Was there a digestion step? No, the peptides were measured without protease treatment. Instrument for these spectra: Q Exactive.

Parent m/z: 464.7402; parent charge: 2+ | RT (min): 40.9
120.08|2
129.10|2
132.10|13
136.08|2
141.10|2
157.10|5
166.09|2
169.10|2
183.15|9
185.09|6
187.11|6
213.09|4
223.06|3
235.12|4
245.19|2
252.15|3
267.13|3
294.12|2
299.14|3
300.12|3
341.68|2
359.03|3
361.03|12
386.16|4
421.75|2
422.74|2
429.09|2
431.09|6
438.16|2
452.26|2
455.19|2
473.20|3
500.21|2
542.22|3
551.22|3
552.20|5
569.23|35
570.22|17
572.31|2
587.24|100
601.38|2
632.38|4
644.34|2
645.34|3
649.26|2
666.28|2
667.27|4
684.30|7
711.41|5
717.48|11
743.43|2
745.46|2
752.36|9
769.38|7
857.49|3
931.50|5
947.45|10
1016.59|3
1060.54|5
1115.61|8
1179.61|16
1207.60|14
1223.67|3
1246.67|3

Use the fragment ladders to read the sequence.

With m/z 464.7402 and charge 2+, the precursor has a neutral mass of 927.466 Da.

b series from the N-terminal end, starting value H+ (1.007):
b2 185.09: +184.08 = possibly P + S (order not shown)
b3 299.14: +114.05 = N
b4 386.16: +87.02 = S
b5 473.20: +87.04 = S
b6 587.24: +114.04 = N
b7 684.30: +97.06 = P
Gap from the last b ion to MH+ - H2O: 226.16 = tentatively L/I + L/I

From these steps alone: [gap 184.08]NSSNP[gap 226.16].

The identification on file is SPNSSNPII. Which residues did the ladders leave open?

The gap of 184.08 is SP, calculated 184.085.
The gap of 226.16 is II, calculated 226.168.
The peptide's calculated mass is 927.466 Da.

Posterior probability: 98%
Ion assignments:
y_1 132.10
y_2 245.19
b_2 185.09
b_3 299.14
b_4 386.16
b_5 473.20
b_6 587.24
b_7 684.30
b_5-H2O 455.19
b_6-H2O 569.23
b_6-NH3 570.22
b_7-H2O 666.28
b_7-NH3 667.27
a_2 157.10
PNSSN internal 500.21